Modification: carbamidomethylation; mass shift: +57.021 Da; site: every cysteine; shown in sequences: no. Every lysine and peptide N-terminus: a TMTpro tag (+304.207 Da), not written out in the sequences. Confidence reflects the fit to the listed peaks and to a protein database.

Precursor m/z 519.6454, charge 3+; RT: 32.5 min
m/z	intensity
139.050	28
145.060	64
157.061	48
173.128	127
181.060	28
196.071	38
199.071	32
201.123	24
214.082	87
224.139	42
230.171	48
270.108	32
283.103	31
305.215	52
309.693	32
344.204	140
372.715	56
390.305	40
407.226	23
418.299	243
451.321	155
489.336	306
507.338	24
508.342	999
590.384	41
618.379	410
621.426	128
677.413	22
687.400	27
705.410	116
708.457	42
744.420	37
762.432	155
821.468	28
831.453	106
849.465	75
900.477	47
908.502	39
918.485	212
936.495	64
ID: LAESGSSLGK
Confidence in the match: high, 99%
Chemical formula: C55[13C]14H119N13[15N]4O22; Matched intensity: 83%; Bonds covered: 9 of 9; Protein match: FAD synthase (FLAD1, Q8NFF5)
What each peak is: 451.321 -> y1, 508.342 -> y2, 621.426 -> y3, 708.457 -> y4, 418.299 -> b1, 489.336 -> b2, 618.379 -> b3, 705.410 -> b4, 762.432 -> b5, 849.465 -> b6, 936.495 -> b7, 687.400 -> b4-H2O, 744.420 -> b5-H2O, 831.453 -> b6-H2O, 918.485 -> b7-H2O, 390.305 -> a1, 590.384 -> a3, 677.413 -> a4, 821.468 -> a6, 908.502 -> a7, 145.060 -> int. SG, 173.128 -> int. SL-CO, 201.123 -> int. SL, 305.215 -> intact tag

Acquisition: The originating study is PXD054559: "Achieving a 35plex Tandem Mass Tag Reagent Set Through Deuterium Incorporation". Source organism: Homo sapiens. Sample conditions: material: cells. Cleavage enzyme: trypsin. The fragments were produced by HCD.